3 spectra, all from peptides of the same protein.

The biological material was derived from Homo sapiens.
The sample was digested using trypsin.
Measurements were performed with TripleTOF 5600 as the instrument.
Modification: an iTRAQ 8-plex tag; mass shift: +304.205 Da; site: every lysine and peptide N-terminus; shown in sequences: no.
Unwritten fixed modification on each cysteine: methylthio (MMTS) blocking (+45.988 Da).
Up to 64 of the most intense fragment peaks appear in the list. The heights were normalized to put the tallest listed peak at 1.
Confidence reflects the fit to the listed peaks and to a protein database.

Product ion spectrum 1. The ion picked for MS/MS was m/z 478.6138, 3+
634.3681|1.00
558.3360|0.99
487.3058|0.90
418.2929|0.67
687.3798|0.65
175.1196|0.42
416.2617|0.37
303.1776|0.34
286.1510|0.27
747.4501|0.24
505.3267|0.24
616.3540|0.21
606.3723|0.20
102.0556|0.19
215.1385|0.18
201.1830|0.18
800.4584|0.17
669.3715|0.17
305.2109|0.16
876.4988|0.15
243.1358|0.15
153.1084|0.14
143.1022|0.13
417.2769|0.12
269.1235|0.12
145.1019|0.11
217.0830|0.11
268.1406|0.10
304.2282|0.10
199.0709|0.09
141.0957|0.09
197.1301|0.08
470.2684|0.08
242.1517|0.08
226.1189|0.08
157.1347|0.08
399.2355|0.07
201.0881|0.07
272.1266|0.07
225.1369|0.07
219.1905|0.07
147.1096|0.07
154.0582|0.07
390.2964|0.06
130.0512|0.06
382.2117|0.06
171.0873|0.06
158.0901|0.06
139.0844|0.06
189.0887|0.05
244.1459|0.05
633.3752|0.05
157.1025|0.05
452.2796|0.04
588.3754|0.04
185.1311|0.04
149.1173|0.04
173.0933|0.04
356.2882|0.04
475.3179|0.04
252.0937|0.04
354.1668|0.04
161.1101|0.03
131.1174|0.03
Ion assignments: 634.3681 b3; 558.3360 y5; 487.3058 y4; 418.2929 b1; 687.3798 y6; 175.1196 y1; 416.2617 y3; 303.1776 y2; 286.1510 y2-NH3; 747.4501 b4; 505.3267 b2; 616.3540 b3-H2O; 606.3723 a3; 102.0556 E immonium; 215.1385 int EL-CO; 800.4584 y7; 669.3715 y6-H2O; 305.2109 cleaved tag; 876.4988 b5; 243.1358 int EL; 217.0830 int SE; 199.0709 int SE-H2O; 470.2684 y4-NH3; 242.1517 int LQ; 399.2355 y3-NH3; 201.0881 int EA; 272.1266 int EAA; 390.2964 a1; 158.0901 y1-NH3; 189.0887 int SE-CO; 173.0933 int EA-CO
Call: LSELEAALQR (prob. 0.99)

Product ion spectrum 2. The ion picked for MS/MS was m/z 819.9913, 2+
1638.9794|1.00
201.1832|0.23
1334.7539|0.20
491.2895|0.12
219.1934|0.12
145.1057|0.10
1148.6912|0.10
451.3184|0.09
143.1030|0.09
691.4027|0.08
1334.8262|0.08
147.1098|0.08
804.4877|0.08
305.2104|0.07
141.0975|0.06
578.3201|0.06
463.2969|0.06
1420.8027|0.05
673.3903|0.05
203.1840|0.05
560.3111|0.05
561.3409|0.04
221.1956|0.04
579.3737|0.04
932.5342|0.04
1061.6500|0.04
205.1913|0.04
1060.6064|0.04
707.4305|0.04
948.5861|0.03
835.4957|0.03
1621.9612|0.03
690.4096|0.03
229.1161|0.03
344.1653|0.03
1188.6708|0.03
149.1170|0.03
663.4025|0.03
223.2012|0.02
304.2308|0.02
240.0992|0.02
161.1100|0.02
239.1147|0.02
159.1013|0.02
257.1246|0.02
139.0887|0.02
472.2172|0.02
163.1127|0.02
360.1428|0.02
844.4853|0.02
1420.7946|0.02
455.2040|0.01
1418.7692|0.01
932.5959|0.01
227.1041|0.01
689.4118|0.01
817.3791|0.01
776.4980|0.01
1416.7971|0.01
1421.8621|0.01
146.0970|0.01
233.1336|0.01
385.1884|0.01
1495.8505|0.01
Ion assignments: 1638.9794 precursor; 491.2895 b1; 1148.6912 y7; 451.3184 y1; 691.4027 b3; 804.4877 b4; 305.2104 cleaved tag; 578.3201 b2; 463.2969 a1; 673.3903 b3-H2O; 560.3111 b2-H2O; 579.3737 y2; 932.5342 b5; 1061.6500 y6; 1060.6064 b6; 707.4305 y3; 948.5861 y5; 835.4957 y4; 690.4096 y3-NH3; 1188.6708 b7; 663.4025 a3; 776.4980 a4
Call: WSLLQQQK (prob. 0.99)

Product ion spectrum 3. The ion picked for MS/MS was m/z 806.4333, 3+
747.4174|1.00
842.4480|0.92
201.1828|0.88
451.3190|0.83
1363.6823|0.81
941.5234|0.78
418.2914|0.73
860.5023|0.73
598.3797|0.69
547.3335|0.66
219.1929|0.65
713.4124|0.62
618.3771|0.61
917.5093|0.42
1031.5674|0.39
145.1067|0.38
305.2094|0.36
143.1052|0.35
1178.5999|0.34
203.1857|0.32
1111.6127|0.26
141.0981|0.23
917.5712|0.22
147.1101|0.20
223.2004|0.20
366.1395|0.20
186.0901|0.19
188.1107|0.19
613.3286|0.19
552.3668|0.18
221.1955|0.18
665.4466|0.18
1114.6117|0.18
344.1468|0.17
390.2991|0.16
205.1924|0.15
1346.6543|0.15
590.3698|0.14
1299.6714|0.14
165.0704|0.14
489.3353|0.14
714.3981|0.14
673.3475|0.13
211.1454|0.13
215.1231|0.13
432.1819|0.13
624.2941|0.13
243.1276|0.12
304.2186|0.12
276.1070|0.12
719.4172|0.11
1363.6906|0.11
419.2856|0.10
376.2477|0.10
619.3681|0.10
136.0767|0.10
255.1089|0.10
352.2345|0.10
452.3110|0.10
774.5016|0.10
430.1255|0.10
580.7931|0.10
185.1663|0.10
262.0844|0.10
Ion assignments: 747.4174 b4; 842.4480 y4; 451.3190 y1; 1363.6823 b10; 941.5234 y5; 418.2914 b1; 860.5023 b5; 598.3797 y2; 547.3335 b2; 713.4124 y3; 618.3771 b3; 917.5093 b6; 1031.5674 b7; 305.2094 cleaved tag; 1178.5999 b8; 1111.6127 y7; 344.1468 int VED; 390.2991 a1; 1346.6543 b10-NH3; 590.3698 a3; 262.0844 int NM(ox)
Call: LEAELGNM(ox)QGLVEDFK (prob. 0.99)

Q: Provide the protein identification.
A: Keratin, type II cytoskeletal 8 (KRT8, P05787).

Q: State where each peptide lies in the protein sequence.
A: WSLLQQQK (123-130), LEAELGNMQGLVEDFK (161-176), LSELEAALQR (353-362).

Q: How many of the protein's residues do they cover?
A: Together they cover 34 out of 483 residues (7%).